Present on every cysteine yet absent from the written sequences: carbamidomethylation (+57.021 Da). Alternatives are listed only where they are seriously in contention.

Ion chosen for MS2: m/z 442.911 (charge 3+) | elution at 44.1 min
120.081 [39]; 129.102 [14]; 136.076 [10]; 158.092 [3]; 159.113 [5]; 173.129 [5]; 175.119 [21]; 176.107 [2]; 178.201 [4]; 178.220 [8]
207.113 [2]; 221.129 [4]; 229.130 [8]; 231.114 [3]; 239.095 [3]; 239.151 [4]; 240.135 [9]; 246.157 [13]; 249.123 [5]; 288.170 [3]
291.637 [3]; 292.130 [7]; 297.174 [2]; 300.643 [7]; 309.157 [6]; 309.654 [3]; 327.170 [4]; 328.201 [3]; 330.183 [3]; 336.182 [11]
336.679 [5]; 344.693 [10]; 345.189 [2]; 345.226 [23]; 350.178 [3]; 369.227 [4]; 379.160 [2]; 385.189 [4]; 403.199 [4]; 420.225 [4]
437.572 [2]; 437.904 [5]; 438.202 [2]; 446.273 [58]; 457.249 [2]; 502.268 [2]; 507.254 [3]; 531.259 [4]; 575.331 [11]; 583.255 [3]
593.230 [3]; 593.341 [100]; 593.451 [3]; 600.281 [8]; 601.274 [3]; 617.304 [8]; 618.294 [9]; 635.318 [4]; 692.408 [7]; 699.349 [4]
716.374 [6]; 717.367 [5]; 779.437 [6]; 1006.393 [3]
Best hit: QKYQSVFTVAR, confident, 99%
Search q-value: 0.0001
From protein: Complement C1q C chain (C1QC, F7HEL0)
Stretches of unproven order: Q1-Y3
Fragment assignments:
y1: 175.119
y2: 246.157
y3: 345.226
y4: 446.273
y5: 593.341
y5++: 297.174
y6: 692.408
y7: 779.437
b3: 420.225
b5: 635.318
y1-NH3: 158.092
y2-NH3: 229.130
y3-NH3: 328.201
y5-H2O: 575.331
y5-H2O++: 288.170
b2-H2O: 239.151
b2-NH3: 240.135
b2-H2O++: 120.081
b3-NH3: 403.199
b4-NH3: 531.259
b5-H2O: 617.304
b5-NH3: 618.294
b5-H2O++: 309.157
b6-H2O: 716.374
int FT-CO: 221.129
int FT-H2O: 231.114
int FT: 249.123
int YQ: 292.130
int YQS: 379.160
int KYQS: 507.254
immonium Y: 136.076

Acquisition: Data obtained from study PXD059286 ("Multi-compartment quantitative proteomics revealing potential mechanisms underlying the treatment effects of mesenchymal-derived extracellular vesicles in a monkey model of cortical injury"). Sample origin: Macaca mulatta. Experimental condition: material: depleted plasma; health: cortical injury of primary motor cortex; time: 14 days after injury (before second infusion). Digested with trypsin. Which instrument and fragmentation? Orbitrap Fusion Lumos and HCD.